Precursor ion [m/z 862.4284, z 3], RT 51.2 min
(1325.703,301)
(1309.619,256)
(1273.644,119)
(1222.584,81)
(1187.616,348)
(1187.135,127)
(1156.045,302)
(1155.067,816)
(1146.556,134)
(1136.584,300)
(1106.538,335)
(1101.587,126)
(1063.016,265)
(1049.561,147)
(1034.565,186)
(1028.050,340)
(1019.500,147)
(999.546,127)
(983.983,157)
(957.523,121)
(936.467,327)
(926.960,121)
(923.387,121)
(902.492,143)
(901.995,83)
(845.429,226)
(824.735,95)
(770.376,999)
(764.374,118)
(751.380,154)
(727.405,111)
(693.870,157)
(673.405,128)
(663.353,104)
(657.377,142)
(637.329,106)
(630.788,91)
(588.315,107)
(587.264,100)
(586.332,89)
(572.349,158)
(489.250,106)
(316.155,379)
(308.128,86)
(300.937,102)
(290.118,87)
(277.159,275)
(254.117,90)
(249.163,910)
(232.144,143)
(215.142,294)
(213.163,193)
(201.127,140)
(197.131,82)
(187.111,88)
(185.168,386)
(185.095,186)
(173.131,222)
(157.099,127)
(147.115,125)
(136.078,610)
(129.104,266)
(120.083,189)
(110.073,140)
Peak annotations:
232.144,y2+ +GR
489.250,y4+ +QE
588.315,y5+ +V
751.380,y6+ +Y
936.467,y8+ +GQ
1049.561,y9+ +L
1136.584,y10+ +S
1273.644,y11+ +H
637.329,y11++
693.870,y12++ +L
845.429,y15++ +STD
926.960,y16++ +Y
983.983,y17++ +N
1019.500,y18++ +A
1063.016,y19++ +S
1106.538,y20++ +S
1155.067,y21++ +P
770.376,y21+++
824.735,y22+++ +Y
277.159,b2+ +IY
1146.556,y21-NH3++
249.163,a2+
110.073,Imm-H
136.078,Imm-Y
Ranked matches:
  IYPSSANYSTDLHSLGQYVQEGR (firm, 99%)
Mods: none | Formula: C113H169N31O39 | Monoisotopic mass: 2584.2194 Da | Precursor mass error: +17.0 ppm | Share of listed intensity explained: 51% | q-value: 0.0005 | Protein match: Glucose-6-phosphate isomerase (pgi, A0A1D2LA04) | Species: Brochothrix thermosphacta | Measured neutral mass: 2584.263 Da | Residues whose order the peaks leave open: S9-D11, G16-Q17, Q20-E21, G22-R23

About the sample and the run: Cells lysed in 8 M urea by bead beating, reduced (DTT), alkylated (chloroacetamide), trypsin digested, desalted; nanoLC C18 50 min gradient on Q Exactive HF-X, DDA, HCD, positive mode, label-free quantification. Recorded for this sample: material: bacterial cells; medium: meat simulation medium; time: exponential growth phase. The peptides result from digestion with trypsin. Fragmentation: HCD; instrument: Q Exactive HF-X.